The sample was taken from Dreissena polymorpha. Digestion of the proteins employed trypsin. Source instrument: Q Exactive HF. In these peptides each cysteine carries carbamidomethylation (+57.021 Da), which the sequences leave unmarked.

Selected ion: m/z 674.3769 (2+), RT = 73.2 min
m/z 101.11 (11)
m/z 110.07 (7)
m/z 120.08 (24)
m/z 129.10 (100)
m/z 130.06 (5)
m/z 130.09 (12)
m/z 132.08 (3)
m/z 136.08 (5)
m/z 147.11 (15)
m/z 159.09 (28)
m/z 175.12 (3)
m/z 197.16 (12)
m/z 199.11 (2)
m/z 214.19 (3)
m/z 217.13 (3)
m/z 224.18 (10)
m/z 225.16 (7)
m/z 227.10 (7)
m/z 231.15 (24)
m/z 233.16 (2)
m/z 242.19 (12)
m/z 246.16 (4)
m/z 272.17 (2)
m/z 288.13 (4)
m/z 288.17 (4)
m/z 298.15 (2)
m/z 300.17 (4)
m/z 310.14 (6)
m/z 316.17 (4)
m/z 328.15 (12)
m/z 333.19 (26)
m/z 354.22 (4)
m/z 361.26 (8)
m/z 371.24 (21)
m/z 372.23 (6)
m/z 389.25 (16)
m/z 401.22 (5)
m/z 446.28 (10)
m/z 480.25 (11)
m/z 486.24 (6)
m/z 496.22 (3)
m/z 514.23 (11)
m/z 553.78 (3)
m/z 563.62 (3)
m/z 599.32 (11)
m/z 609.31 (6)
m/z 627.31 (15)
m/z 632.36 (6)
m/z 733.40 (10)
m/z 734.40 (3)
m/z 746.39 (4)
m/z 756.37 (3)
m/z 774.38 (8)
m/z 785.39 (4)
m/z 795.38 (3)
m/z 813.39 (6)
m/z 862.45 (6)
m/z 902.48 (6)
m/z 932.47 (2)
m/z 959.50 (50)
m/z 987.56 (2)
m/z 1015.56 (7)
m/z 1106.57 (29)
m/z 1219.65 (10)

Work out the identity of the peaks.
{"147.11": "y1", "333.19": "y2", "446.28": "y3", "632.36": "y4", "733.40": "y5", "862.45": "y6", "959.50": "y7", "480.25": "y7(2+)", "1106.57": "y8", "553.78": "y8(2+)", "1219.65": "y9", "242.19": "b2", "389.25": "b3", "902.48": "b7", "1015.56": "b8", "129.10": "y1-18", "130.09": "y1-17", "316.17": "y2-17", "224.18": "b2-18", "225.16": "b2-17", "371.24": "b3-18", "372.23": "b3-17", "101.11": "a1", "214.19": "a2", "361.26": "a3", "987.56": "a8", "199.11": "internal-PE-28", "227.10": "internal-PE", "272.17": "internal-WL-28", "288.13": "internal-TW", "300.17": "internal-WL", "310.14": "internal-PET-18", "328.15": "internal-PET", "401.22": "internal-TWL", "514.23": "internal-PETW", "627.31": "internal-PETWL", "813.39": "internal-PETWLW", "120.08": "F immonium", "159.09": "W immonium"}

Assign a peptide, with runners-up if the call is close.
{"KLFPETWLWK": "very strong, 99%"}

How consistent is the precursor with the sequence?
Computed m/z 674.3766, giving +0.4 ppm error.